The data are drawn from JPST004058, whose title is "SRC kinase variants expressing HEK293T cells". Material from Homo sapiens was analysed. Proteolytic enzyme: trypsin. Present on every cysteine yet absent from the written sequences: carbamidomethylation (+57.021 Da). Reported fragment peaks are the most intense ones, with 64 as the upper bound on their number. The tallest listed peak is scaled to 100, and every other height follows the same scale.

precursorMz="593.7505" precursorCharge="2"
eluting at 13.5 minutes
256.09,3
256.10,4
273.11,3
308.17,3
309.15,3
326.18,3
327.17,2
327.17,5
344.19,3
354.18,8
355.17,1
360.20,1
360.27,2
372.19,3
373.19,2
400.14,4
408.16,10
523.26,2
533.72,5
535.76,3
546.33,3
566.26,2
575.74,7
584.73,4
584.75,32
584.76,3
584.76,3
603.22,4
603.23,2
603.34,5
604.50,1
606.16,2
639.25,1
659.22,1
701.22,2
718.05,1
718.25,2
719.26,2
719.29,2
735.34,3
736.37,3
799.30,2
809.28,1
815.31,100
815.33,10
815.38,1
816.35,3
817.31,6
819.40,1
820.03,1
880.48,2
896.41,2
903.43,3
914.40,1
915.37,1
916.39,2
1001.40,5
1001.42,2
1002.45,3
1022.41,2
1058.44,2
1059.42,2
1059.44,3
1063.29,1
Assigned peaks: 256.09 is b3-NH3 | 344.19 is a4 | 354.18 is b4-H2O | 360.20 is y3 | 372.19 is b4 | 408.16 is y6++ | 566.26 is b6-H2O | 584.75 is parent-H2O++ | 603.23 is y4 | 701.22 is y5-NH3 | 718.25 is y5 | 809.28 is b7-H2O | 815.31 is y6 | 1001.40 is y8 | 1058.44 is y9 | 1059.44 is y9 13C
Call: QGSVPDY[Phospho]GQR (prob. 0.99)
Mods: phosphorylation on Y7; Elemental formula: C46H72N15O20P; Precursor mass error: +4.1 ppm; Matched intensity: 58%; Bond coverage: 6 of 9; Species: Homo sapiens; Residues the ladder does not order: S3-V4, G8-R10